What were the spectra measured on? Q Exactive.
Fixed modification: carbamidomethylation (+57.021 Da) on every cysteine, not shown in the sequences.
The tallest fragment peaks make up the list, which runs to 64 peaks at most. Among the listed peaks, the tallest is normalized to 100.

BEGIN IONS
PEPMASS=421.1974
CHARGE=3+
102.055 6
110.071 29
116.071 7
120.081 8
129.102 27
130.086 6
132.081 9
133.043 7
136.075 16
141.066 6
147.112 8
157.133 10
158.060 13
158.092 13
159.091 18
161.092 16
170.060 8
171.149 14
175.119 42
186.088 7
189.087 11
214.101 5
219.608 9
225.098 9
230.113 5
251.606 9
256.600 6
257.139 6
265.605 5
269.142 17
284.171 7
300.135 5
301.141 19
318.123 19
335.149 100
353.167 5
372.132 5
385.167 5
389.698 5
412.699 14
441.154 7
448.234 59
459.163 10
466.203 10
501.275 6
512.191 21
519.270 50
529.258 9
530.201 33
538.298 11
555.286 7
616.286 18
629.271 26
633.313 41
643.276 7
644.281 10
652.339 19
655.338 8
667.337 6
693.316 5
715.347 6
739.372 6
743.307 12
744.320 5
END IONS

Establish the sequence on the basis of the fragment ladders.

With m/z 421.1974 and charge 3+, the precursor has a neutral mass of 1260.570 Da.

y series, read from the C-terminus, starting from water plus a proton (19.018):
y1 175.119: +156.101 = R
y2 335.149: +160.030 = C(+57.02)
y3 448.234: +113.085 = L/I
y4 519.270: +71.036 = A
y5 633.313: +114.043 = N
Subtracting the last y ion from MH+: 628.26 = unidentified residues

b series from the N-terminal end, starting value H+ (1.007):
b? 372.132: +371.125 = unidentified residues
b? 459.163: +87.031 = S
b? 530.201: +71.038 = A
b? 629.271: +99.070 = V
b? 743.307: +114.036 = N

These steps get as far as {371.125}SAVNALCR, leaving the gaps open. I and L are not distinguished.

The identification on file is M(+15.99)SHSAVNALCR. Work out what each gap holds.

The gap of 371.125 is M(+15.99)SH, calculated 371.126.
Peptide mass: 1260.570 Da (calculated).

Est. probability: 0.99
Assignments:
110.071	immonium H
133.043	immonium C(cam)
158.092	y1-17
175.119	y1
186.088	internal NA
225.098	internal SH
256.600	b5-18^2
265.605	b5^2
318.123	y2-17
335.149	y2
372.132	b3
441.154	b4-18
448.234	y3
459.163	b4
466.203	b5-64
512.191	b5-18
519.270	y4
530.201	b5
616.286	y5-17
629.271	b6
633.313	y5
715.347	y6-17
743.307	b7
744.320	b7 13C